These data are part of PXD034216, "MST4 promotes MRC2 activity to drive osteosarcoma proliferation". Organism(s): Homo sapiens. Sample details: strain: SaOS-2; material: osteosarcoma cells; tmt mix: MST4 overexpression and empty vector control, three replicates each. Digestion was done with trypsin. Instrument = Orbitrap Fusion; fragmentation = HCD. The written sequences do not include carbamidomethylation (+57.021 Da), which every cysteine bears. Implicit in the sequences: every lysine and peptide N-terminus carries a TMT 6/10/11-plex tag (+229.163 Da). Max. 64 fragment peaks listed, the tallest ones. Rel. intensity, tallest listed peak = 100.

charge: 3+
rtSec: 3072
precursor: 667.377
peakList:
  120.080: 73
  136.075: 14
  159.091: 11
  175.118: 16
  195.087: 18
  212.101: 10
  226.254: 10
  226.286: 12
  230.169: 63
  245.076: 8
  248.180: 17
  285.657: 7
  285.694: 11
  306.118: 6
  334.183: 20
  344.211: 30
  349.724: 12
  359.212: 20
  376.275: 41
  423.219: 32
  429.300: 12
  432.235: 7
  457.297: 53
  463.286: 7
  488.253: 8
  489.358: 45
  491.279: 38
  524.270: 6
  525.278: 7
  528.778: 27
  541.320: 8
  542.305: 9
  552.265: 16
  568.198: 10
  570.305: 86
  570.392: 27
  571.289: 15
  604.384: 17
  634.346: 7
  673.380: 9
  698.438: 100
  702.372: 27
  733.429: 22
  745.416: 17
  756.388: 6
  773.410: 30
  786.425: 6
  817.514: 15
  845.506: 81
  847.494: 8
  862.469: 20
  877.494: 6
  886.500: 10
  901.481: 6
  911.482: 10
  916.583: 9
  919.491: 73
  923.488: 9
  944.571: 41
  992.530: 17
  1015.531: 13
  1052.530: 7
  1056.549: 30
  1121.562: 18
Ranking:
- NIIQFVHGEEDLK	99%
Modifications: only the fixed ones
Chemical formula: C85[13C]8H148N20[15N]2O26
Matched intensity: 57%
Backbone bonds with an ion: 11 of 12
Fragment matches: y1 +K (376.275) | y2 +L (489.358) | y3 +D (604.384) | y4 +E (733.429) | y5 +E (862.469) | y6 +G (919.491) | y7 +H (1056.549) | y7^2 (528.778) | b1 +N (344.211) | b2 +I (457.297) | b4 +IQ (698.438) | b5 +F (845.506) | b6 +V (944.571) | b7^2 +H (541.320) | b9^2 +GE (634.346) | b11^2 +ED (756.388) | y6-H2O (901.481) | a2 (429.300) | a5 (817.514) | a6 (916.583) | HG internal (195.087) | ED internal (245.076) | F immonium (120.080) | intact tag (230.169)